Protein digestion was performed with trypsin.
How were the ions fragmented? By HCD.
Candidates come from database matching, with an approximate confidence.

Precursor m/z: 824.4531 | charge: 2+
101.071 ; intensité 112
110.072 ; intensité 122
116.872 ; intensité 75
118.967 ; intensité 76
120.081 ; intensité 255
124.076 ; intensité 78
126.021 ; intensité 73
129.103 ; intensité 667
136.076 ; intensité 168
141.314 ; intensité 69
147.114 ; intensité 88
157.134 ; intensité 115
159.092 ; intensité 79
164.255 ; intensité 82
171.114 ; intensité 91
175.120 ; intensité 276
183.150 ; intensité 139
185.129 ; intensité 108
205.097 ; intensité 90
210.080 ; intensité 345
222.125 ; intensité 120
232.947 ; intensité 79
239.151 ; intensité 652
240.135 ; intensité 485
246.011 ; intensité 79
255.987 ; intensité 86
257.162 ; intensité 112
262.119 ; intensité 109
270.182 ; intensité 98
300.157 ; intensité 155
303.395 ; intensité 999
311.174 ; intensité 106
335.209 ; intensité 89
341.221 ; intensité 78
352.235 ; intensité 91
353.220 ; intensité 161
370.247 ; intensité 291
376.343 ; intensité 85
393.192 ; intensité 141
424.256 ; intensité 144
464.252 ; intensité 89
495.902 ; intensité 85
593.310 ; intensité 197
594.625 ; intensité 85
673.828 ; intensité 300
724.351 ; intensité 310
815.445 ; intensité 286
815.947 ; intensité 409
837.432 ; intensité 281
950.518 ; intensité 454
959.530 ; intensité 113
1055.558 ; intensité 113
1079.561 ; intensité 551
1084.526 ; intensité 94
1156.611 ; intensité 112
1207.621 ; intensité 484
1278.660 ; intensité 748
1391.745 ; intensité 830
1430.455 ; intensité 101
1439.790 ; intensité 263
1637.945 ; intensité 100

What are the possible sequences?
QKLAQELLMSLSMR
Assignment confidence: 0.99

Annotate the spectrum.
101.07: a1
157.13: int LA-CO
175.12: y1
185.13: int LA
239.15: b2-H2O
240.14: b2-NH3
257.16: b2
352.24: b3-H2O
353.22: b3-NH3
370.25: b3
393.19: y3
424.26: b4-NH3
593.31: y5
724.35: y6
815.45: precursor-H2O^2
815.95: precursor-NH3^2
837.43: y7
950.52: y8
1079.56: y9
1207.62: y10
1278.66: y11
1391.75: y12

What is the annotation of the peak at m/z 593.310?
At m/z 593.310: y5, corresponding to the last 5 residues (SLSMR), charge 1+.